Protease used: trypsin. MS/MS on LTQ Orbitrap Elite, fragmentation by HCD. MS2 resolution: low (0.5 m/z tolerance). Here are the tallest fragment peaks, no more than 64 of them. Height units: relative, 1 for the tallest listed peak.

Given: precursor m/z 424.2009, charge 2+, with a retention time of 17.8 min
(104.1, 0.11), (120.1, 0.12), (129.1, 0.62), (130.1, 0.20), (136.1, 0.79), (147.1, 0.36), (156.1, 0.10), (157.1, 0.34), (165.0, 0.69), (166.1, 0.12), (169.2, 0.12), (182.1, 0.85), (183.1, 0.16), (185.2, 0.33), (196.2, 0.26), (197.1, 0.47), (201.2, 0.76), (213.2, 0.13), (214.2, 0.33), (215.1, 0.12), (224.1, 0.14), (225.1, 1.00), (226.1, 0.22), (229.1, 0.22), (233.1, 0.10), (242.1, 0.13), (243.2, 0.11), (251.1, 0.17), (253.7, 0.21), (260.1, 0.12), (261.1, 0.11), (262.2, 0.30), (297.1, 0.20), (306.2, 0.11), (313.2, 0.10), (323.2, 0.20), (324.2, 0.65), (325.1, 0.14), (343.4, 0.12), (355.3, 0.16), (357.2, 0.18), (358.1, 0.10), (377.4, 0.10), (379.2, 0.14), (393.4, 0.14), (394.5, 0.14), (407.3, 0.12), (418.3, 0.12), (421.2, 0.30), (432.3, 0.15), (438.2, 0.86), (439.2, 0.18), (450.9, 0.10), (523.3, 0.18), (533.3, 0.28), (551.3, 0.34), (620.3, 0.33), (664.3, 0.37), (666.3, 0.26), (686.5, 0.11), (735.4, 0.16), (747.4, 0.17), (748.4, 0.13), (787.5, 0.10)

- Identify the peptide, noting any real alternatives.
  SHVNIDY 98%

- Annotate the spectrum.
  136.1 immonium Y; 182.1 y(1); 197.1 a(2); 225.1 b(2); 297.1 y(2); 306.2 b(3)-H2O; 324.2 b(3); 421.2 b(4)-NH3; 438.2 b(4); 439.2 b(4)+i; 533.3 b(5)-H2O; 551.3 b(5); 666.3 b(6)

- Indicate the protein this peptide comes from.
  Uncharacterized protein (Ccel_0402, B8I5X0, Ruminiclostridium cellulolyticum), residues 46 to 52.

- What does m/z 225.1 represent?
  m/z: 225.1 | Ion: b(2) | Description: the first 2 residues (SH), charge 1+